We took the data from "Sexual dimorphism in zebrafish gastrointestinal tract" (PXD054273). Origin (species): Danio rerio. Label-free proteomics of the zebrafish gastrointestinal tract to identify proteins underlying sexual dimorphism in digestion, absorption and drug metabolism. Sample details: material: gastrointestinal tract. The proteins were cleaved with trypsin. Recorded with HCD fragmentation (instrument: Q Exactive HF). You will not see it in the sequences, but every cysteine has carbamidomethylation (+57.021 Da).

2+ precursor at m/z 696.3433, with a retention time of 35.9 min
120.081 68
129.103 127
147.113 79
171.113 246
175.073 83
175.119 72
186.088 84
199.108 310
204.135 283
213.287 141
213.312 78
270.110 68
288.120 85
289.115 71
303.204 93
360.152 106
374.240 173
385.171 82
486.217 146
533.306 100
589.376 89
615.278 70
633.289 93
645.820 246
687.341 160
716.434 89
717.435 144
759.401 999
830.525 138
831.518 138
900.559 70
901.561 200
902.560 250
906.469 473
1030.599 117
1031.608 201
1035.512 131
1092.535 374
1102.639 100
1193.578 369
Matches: {"TPTGEFPESVTAR": "99%"}
PTMs: none
Theoretical neutral mass: 1390.6729 Da
Explained intensity: 59%
Backbone bonds with an ion: 8 of 12
Source protein: Intelectin-1 isoform X1 (itln1, A0AC58JFF1)
Position in protein: 30-42
Observed mass: 1390.672 Da
Order not fixed by the main ion series: P7-E8, S9-A12
What each peak is:
120.081	imm. F
171.113	a2
175.119	y1
199.108	b2
270.110	int(TGE-H2O)
288.120	int(TGE)
385.171	int(PTGE)
486.217	b5
533.306	y5
615.278	b6-H2O
633.289	b6
645.820	y12^2
687.341	p-H2O^2
759.401	y7
906.469	y8
1035.512	y9
1092.535	y10
1193.578	y11
Likely interfering peptide: SSNAEAIQTIAVGK (2+, m/z 694.87): y1 147.113, b2 175.073, y2 204.135, b3 289.115, y3 303.204, b4 360.152, y4 374.240, y7 716.434